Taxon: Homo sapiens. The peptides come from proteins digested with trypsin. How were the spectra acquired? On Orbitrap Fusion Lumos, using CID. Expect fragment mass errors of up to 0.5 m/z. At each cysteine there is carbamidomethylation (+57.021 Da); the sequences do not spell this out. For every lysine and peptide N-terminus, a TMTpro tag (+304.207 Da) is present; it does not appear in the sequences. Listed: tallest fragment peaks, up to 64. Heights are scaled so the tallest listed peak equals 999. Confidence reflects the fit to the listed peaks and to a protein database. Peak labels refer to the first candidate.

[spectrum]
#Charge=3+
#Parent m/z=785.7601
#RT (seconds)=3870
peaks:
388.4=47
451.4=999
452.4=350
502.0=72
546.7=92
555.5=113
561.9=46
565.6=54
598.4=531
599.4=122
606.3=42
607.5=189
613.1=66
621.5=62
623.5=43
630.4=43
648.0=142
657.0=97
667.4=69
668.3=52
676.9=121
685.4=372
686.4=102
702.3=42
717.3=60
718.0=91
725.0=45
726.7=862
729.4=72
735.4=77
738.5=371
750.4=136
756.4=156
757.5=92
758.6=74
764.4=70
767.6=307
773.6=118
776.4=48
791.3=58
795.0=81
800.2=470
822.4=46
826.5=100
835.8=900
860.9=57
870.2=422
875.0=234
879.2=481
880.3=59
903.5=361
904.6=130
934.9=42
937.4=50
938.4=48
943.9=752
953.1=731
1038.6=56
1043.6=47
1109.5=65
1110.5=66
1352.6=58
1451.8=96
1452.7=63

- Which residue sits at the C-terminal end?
  Residue: lysine (K).

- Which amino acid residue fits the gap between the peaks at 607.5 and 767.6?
  A residue mass of 160.0, that of cysteine (C) with carbamidomethylation, matches the observed gap of 160.1.

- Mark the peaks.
  y1 +K = 451.4 | y3 +GV = 607.5 | y4 +C = 767.6 | y6 +YL = 1043.6 | b11++ = 657.0 | b12++ +Y = 738.5 | b13++ +L = 795.0 | b14++ +C = 875.0 | b15++ +G = 903.5 | b16++ +V = 953.1 | y4-NH3 = 750.4 | b4-H2O = 735.4 | b5-H2O = 822.4 | b9-H2O++ = 561.9 | b11-H2O++ = 648.0 | y1 13C = 452.4

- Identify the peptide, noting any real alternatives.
  HVPDSGATATAYLCGVK
Confidence: 0.99

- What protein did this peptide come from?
  Alkaline phosphatase, placental type (ALPP, P05187), residues 110 to 126 (shared; other genes: 1).